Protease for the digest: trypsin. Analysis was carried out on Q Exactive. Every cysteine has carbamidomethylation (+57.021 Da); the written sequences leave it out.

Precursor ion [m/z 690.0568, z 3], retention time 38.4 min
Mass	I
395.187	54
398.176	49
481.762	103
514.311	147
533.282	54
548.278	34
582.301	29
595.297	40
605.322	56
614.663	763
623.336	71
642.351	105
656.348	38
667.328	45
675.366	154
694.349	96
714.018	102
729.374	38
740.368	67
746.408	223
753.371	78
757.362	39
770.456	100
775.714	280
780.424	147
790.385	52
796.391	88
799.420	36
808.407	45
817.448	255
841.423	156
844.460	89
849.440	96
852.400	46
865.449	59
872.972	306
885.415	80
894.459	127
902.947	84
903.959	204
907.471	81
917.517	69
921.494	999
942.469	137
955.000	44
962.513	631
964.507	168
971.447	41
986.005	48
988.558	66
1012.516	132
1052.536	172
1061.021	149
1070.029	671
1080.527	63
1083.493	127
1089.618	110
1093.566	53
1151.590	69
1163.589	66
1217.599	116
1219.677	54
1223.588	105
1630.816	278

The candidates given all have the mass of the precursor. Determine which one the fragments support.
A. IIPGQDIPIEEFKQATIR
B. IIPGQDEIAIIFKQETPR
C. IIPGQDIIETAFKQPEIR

Selected: C, IIPGQDIIETAFKQPEIR.

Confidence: 0.99
Labelled peaks: y16 3+ 614.663, y5 642.351, y6 770.456, y13 2+ 780.424, b15-H2O 2+ 817.448, y14 2+ 844.460, y15 2+ 872.972, y7 917.517, y16 2+ 921.494, b9-NH3 962.513, y8 988.558, y9 1089.618
Looks chimeric with: WAHPIPFPETGCVLVATEKLDGYR, charge 4, m/z 689.86; its peaks: b3 395.187, b5 605.322, b7 849.440, y9 1052.536